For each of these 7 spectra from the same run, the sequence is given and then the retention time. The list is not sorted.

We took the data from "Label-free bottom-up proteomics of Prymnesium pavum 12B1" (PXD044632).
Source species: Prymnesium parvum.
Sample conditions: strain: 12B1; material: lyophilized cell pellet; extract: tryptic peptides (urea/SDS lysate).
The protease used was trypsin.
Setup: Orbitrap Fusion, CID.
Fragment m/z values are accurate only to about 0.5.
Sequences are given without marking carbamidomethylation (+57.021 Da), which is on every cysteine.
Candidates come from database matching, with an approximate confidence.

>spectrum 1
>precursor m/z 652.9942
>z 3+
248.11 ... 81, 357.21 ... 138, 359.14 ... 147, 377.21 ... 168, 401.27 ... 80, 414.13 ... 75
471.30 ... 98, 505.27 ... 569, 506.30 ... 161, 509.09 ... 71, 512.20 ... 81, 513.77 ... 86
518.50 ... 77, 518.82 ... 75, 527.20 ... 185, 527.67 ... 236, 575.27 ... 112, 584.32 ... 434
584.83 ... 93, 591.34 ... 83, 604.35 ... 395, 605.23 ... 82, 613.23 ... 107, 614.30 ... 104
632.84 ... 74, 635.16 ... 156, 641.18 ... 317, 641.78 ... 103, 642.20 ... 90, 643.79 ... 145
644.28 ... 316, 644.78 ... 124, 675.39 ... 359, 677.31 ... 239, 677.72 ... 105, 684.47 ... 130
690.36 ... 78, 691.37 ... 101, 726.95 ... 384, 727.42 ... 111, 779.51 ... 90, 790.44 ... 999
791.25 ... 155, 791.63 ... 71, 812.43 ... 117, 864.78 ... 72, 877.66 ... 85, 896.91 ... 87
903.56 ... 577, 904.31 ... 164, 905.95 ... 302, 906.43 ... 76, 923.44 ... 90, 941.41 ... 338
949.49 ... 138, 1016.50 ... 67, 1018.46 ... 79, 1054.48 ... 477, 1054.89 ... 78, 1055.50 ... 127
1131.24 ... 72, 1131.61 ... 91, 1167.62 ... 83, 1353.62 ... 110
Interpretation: VGTPEEAQEILDAVQETK, high
Assigned peaks:
mz,ion
248.11,y2
359.14,y3-H2O
377.21,y3
471.30,b9++
505.27,y4
506.30,y4 iso1
509.09,y9++
518.82,b10-H2O++
527.67,b10++
575.27,b11-H2O++
584.32,b11++
604.35,y5
605.23,y5 iso1
613.23,b6
632.84,b12-H2O++
641.78,b12++
675.39,y6
677.31,b13++
684.47,b7
726.95,b14++
790.44,y7
791.25,y7 iso1
812.43,b8
896.91,b17-H2O++
903.56,y8
905.95,b17++
923.44,b9-H2O
941.41,b9
1016.50,y9
1054.48,b10
1167.62,b11
1353.62,b13
Recorded at 104.5 min

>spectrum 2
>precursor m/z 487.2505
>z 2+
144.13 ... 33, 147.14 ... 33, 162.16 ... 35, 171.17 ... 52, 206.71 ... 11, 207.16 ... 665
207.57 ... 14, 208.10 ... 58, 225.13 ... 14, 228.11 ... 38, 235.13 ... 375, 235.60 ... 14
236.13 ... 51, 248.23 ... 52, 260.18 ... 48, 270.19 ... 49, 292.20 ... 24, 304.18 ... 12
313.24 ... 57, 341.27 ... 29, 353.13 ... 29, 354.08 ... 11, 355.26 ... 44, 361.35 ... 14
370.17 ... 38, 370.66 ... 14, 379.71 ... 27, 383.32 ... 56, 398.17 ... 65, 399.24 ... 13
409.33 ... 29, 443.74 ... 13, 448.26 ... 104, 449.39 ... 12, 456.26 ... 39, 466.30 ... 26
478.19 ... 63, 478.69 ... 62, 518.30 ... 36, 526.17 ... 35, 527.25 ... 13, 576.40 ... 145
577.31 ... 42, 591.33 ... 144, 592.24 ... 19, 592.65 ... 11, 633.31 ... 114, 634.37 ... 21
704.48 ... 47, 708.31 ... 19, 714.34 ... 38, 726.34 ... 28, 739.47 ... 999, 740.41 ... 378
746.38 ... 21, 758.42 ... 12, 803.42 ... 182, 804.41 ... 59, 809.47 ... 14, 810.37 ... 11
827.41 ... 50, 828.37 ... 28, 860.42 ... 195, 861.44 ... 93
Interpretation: SFYQSLTK, high
Assigned peaks:
mz,ion
147.14,y1
207.16,a2
235.13,b2
248.23,y2
398.17,b3
399.24,b3 iso1
448.26,y4
449.39,y4 iso1
526.17,b4
527.25,b4 iso1
576.40,y5
577.31,y5 iso1
726.34,b6
739.47,y6
740.41,y6 iso1
827.41,b7
828.37,b7 iso1
Recorded at 57.5 min

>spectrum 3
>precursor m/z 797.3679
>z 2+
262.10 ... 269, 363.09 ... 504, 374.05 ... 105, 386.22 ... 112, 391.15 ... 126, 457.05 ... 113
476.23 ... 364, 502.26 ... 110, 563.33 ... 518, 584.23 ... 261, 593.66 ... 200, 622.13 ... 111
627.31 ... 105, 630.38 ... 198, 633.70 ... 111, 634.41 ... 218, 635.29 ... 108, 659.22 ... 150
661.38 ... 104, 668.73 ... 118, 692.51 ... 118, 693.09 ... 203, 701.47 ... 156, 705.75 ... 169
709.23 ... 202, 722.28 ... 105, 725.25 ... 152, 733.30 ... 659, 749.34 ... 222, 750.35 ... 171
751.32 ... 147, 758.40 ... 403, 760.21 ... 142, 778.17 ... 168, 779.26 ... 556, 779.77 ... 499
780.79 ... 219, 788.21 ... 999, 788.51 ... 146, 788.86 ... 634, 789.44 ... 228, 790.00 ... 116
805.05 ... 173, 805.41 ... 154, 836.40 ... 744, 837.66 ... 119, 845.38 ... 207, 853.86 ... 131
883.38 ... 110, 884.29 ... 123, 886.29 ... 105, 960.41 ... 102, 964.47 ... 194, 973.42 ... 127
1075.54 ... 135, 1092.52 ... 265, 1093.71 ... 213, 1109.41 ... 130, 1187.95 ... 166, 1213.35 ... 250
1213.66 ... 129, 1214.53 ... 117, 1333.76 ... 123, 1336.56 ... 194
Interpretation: SAVDEQQSDASLTSR, high
Assigned peaks:
mz,ion
262.10,y2
363.09,y3
476.23,y4
502.26,b5
563.33,y5
630.38,b6
634.41,y6
635.29,y6 iso1
749.34,y7
758.40,b7
788.21,precursor-H2O++
836.40,y8
845.38,b8
960.41,b9
964.47,y9
1075.54,y10-NH3
1092.52,y10
1093.71,y10 iso1
1336.56,y12
Recorded at 38.6 min

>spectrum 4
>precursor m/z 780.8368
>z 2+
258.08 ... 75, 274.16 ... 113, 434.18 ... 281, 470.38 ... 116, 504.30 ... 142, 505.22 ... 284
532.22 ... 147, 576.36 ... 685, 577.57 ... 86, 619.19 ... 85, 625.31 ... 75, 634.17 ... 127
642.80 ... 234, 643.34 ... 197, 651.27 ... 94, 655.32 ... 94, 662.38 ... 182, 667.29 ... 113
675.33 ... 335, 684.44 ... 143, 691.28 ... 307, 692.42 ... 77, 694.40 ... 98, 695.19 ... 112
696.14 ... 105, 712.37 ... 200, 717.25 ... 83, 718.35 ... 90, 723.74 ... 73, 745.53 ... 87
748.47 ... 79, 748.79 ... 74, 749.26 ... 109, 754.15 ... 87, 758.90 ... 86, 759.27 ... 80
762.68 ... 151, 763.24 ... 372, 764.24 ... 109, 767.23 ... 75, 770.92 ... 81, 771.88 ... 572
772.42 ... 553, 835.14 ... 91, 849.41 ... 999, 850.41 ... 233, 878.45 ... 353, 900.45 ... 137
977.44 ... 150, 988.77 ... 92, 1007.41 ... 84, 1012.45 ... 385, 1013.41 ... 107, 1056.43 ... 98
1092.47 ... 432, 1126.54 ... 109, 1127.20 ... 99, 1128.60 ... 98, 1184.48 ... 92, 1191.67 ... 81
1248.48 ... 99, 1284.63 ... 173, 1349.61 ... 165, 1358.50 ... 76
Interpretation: FETGNYASDAACVR, high
Assigned peaks:
mz,ion
274.16,y2
434.18,y3
505.22,y4
532.22,b5-NH3
576.36,y5
642.80,y12++
691.28,y6
692.42,y6 iso1
695.19,b6-NH3
712.37,b6
771.88,precursor-H2O++
849.41,y8
850.41,y8 iso1
1012.45,y9
1013.41,y9 iso1
1056.43,b10
1126.54,y10
1284.63,y12
1358.50,a13
Recorded at 60.0 min

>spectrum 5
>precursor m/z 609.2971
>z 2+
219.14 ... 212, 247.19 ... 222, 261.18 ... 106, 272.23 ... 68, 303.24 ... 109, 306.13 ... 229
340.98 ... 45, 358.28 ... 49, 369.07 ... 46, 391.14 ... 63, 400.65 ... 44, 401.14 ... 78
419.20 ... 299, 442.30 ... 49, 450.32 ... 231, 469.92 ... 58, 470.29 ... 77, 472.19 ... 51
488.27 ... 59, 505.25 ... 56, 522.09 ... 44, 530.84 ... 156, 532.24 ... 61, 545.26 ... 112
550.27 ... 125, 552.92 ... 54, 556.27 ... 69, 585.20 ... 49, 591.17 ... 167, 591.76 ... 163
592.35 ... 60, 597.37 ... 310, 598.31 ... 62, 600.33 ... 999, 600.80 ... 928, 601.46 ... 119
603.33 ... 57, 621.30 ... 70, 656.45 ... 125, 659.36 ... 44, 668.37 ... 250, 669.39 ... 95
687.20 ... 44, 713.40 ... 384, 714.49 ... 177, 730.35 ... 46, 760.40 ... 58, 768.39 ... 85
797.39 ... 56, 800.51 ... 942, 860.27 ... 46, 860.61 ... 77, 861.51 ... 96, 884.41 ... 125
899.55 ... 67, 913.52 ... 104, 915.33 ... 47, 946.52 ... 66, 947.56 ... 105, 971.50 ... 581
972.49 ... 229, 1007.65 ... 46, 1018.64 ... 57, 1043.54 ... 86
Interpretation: VFSSEAFFQR, high
Assigned peaks:
mz,ion
219.14,a2
247.19,b2
303.24,y2
306.13,a3
450.32,y3
532.24,b5-H2O
550.27,b5
597.37,y4
598.31,y4 iso1
600.33,precursor-H2O++
603.33,b6-H2O
621.30,b6
668.37,y5
669.39,y5 iso1
768.39,b7
797.39,y6
884.41,y7
915.33,b8
971.50,y8
972.49,y8 iso1
1043.54,b9
Recorded at 84.1 min

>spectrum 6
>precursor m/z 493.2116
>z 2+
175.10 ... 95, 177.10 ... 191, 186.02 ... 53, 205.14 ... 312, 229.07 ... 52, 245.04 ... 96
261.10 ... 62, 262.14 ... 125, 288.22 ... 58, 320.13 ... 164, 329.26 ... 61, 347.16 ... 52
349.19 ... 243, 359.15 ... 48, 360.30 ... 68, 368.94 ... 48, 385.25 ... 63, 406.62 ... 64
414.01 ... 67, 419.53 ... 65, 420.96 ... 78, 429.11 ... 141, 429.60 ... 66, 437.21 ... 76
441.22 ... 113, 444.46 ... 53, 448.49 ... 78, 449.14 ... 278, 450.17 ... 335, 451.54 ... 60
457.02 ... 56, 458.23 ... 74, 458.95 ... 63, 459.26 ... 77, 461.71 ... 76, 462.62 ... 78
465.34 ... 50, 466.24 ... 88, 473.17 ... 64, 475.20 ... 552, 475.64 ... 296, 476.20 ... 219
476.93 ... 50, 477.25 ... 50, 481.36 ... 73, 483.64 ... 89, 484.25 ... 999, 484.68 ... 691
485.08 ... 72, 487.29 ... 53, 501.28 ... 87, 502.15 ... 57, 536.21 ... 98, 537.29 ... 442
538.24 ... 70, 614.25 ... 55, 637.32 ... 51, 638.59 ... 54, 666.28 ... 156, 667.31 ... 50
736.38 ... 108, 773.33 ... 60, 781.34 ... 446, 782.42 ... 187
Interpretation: GFDESTSSR, high
Assigned peaks:
mz,ion
175.10,y1
177.10,a2
205.14,b2
245.04,y2-NH3
262.14,y2
320.13,b3
349.19,y3
449.14,b4
450.17,y4
484.25,precursor-H2O++
536.21,b5
537.29,y5
538.24,y5 iso1
637.32,b6
666.28,y6
667.31,y6 iso1
781.34,y7
782.42,y7 iso1
Recorded at 19.1 min

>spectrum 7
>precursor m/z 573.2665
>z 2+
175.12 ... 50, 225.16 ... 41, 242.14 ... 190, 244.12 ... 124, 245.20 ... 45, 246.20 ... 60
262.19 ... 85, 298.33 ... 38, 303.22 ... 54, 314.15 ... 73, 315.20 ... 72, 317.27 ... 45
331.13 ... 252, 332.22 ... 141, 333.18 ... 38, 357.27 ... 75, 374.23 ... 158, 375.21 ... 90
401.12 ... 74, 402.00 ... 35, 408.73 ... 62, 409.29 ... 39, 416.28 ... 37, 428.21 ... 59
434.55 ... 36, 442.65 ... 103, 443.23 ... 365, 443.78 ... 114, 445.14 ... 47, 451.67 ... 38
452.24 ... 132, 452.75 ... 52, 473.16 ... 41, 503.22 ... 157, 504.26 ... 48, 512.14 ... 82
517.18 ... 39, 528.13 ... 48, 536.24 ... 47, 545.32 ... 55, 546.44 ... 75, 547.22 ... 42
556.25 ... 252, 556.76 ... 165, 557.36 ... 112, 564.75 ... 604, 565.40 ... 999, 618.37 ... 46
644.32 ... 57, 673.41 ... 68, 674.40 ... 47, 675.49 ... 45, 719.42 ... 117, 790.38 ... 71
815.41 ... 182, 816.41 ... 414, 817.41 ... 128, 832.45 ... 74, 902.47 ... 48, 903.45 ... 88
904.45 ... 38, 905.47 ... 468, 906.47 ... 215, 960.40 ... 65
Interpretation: WGSPTNEGAAR, high
Assigned peaks:
mz,ion
175.12,y1
244.12,b2
246.20,y2
303.22,a3
317.27,y3
331.13,b3
357.27,y4-NH3
374.23,y4
428.21,b4
503.22,y5
504.26,y5 iso1
564.75,precursor-H2O++
815.41,y8
902.47,y9
Recorded at 32.6 min